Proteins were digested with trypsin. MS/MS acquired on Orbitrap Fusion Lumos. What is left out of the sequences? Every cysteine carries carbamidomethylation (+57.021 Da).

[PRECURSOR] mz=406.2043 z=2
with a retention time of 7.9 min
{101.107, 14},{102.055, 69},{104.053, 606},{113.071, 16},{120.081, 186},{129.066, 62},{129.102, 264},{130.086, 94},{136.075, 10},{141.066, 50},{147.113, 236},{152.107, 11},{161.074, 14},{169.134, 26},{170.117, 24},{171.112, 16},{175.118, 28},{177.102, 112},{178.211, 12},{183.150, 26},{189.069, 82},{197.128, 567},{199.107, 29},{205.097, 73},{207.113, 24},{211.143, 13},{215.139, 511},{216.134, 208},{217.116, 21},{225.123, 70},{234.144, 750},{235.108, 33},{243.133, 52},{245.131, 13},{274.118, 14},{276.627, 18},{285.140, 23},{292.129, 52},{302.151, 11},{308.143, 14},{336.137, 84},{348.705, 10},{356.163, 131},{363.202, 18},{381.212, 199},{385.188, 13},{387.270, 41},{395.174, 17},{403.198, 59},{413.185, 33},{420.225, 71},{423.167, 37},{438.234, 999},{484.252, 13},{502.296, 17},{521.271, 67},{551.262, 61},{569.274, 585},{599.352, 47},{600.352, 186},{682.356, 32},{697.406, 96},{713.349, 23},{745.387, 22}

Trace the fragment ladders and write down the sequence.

The neutral mass of the precursor (m/z 406.2043, 2+) is 810.394 Da.

y-ion series, C-terminus onward, starting at 19.018 (water plus a proton):
y1 147.113: +128.095 = K
y2 234.144: +87.031 = S
y3 381.212: +147.068 = F
y4 438.234: +57.022 = G
y5 569.274: +131.040 = M
y6 682.356: +113.082 = L/I
Interval from the last y ion to the full peptide (MH+): 129.05 = E

For the matched peptide, ELMGFSK, the calculated mass is 810.395 Da. The steps do not tell L from I, so the letters chosen there are not shown by the ladders.

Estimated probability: 99%
Matched peaks: 147.113: y_1; 234.144: y_2; 381.212: y_3; 438.234: y_4; 569.274: y_5; 285.140: y_5++; 682.356: y_6; 243.133: b_2; 129.102: y_1-H2O; 130.086: y_1-NH3; 216.134: y_2-H2O; 217.116: y_2-NH3; 363.202: y_3-H2O; 420.225: y_4-H2O; 551.262: y_5-H2O; 276.627: y_5-NH3++; 225.123: b_2-H2O; 356.163: b_3-H2O; 413.185: b_4-H2O; 102.055: a_1; 215.139: a_2; 161.074: MG-CO internal; 177.102: GF-CO internal; 189.069: MG internal; 205.097: GF internal; 207.113: FS-CO internal; 235.108: FS internal; 245.131: LM internal; 274.118: GFS-H2O internal; 292.129: GFS internal; 302.151: LMG internal; 336.137: MGF internal; 423.167: MGFS internal; 101.107: immonium K; 104.053: immonium M; 120.081: immonium F